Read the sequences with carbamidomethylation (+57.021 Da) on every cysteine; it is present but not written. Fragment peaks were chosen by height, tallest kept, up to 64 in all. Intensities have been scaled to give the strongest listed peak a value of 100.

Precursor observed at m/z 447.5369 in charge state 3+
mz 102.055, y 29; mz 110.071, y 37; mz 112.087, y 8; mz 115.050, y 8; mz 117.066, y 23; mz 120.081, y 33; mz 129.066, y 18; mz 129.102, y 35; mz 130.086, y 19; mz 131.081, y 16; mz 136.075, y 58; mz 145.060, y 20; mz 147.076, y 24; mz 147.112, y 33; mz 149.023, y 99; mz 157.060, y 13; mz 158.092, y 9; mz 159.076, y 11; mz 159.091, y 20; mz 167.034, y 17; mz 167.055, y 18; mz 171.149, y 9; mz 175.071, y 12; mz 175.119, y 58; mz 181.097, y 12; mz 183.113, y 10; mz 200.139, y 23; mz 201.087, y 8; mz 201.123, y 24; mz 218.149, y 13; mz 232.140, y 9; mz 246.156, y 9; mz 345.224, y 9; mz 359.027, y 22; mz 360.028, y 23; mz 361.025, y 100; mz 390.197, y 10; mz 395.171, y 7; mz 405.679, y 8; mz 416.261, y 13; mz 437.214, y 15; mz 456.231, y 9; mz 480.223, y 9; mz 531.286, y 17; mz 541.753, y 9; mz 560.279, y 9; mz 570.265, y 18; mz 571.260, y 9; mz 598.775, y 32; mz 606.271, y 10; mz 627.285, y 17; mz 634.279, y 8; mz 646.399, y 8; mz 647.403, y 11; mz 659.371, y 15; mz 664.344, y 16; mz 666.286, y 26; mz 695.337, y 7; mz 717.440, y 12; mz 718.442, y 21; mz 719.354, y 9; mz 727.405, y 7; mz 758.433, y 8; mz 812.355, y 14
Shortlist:
  SGGGGGRPYDFDR | secure, 99%
PTMs: none | Bonds covered: 7 of 12 | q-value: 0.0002 | Protein match: Heterogeneous nuclear ribonucleoprotein A1b (HNRNPA1L2, A0A671X7L2) | Residues: 197-209 | Residues whose order the peaks leave open: G5-R7, P8-D10, F11-D12
Identified fragments:
y1: 175.119
y3: 437.214
y6: 812.355
y9^2: 541.753
y10^2: 570.265
y11^2: 598.775
y12^2: 627.285
b2: 145.060
y1-NH3: 158.092
a2: 117.066
immonium R-NH3: 112.087
immonium F: 120.081
immonium Y: 136.075

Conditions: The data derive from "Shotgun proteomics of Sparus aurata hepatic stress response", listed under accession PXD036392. The biological source of the sample is Sparus aurata. Experimental condition: material: liver; trial: overcrowding; time: 54 days. Cleavage enzyme: trypsin. These spectra were measured on Q Exactive.